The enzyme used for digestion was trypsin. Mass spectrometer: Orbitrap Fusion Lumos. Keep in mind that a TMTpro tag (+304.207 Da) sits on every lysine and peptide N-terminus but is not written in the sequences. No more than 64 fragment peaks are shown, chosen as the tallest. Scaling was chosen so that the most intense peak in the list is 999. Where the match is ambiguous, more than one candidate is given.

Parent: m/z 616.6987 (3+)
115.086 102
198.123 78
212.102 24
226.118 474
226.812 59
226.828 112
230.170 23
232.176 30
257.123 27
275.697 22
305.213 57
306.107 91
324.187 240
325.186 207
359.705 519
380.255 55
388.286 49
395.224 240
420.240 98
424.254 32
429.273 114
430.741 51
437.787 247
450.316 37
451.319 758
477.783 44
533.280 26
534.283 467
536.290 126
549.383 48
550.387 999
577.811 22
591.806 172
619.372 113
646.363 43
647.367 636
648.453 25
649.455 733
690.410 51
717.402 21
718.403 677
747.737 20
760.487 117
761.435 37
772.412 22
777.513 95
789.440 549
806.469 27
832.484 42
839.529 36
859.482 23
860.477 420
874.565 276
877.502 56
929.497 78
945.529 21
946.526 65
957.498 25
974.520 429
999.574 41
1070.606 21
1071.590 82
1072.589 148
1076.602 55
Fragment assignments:
y1	451.319
y2	550.387
y2^2	275.697
y3	649.455
y4	777.513
y5	874.565
y5^2	437.787
b1	420.240
b2	534.283
b3	647.367
b4	718.403
b5	789.440
b6	860.477
b7	974.520
y4-NH3	760.487
y5-NH3^2	429.273
b5-NH3	772.412
b7-NH3	957.498
a3	619.372
a4	690.410
a6	832.484
a7	946.526
int(PQ-CO)	198.123
int(NP)	212.102
int(PQ)	226.118
int(AAN)	257.123
int(PQV)	325.186
int(PQVV)	424.254
whole tag	305.213
Candidates, best first:
#1 DNLAAANPQVVK 99%
Molecular formula: C69[13C]14H140N18[15N]4O24; Calculated mass: 1847.0762 Da; Precursor mass error: -1.0 ppm; Explained intensity: 74%; Backbone bonds with an ion: 11 of 11; Measured neutral mass: 1847.074 Da; Order not fixed by the main ion series: none